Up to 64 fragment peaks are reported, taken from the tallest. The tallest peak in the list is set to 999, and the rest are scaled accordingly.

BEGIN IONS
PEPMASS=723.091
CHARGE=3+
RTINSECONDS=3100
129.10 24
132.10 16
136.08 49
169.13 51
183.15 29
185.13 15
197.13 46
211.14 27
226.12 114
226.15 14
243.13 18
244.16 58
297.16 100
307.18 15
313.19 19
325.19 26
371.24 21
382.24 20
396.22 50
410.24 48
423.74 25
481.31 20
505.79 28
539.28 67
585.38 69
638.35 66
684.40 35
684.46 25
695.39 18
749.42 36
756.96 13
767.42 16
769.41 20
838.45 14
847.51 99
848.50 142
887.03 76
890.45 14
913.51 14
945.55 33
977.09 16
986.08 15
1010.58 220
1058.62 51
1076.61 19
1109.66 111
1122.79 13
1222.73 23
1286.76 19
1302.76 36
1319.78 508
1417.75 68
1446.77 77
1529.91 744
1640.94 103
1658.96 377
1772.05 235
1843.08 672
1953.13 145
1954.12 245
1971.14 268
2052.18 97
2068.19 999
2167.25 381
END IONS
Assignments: 244.16: y2 +PK; 585.38: y5 +GRK; 684.46: y6 +V; 847.51: y7 +Y; 1010.58: y8 +Y; 505.79: y8++; 1109.66: y9 +V; 1222.73: y10 +I; 1319.78: y11 +P; 1529.91: y13 +PL; 1658.96: y14 +E; 1772.05: y15 +L; 1843.08: y16 +A; 1971.14: y17 +Q; 986.08: y17++; 2068.19: y18 +P; 197.13: b2 +VP; 325.19: b3 +Q; 396.22: b4 +A; 638.35: b6 +LE; 945.55: b9 +PLP; 1058.62: b10 +I; 129.10: y1-H2O; 226.15: y2-H2O; 756.96: y13-NH3++; 1640.94: y14-H2O; 1953.13: y17-H2O; 1954.12: y17-NH3; 307.18: b3-H2O; 169.13: a2; 2167.25: parent; 183.15: int(PL-CO); 185.13: int(AL); 211.14: int(PL); 226.12: int(PQ); 243.13: int(LE); 297.16: int(PQA); 313.19: int(QAL); 410.24: int(PQAL); 539.28: int(IVYY); 136.08: imm. Y
Putative peptide: VPQALEPLPIVYYVGRKPK
Conf.: 99%
Molecular formula: C104H167N25O25 | Calculated mass: 2166.2565 Da | Matched intensity: 88% | Bond coverage: 14 of 18 | From protein: Transforming growth factor beta-1 proprotein (TGFB1, P01137) | Residues: 357-375 | Organism: Homo sapiens | Measured neutral mass: 2166.251 Da

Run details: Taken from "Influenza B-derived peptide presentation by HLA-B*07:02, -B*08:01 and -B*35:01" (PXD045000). Sample: Homo sapiens. The workflow contained no protease digestion step. Source instrument: Q Exactive.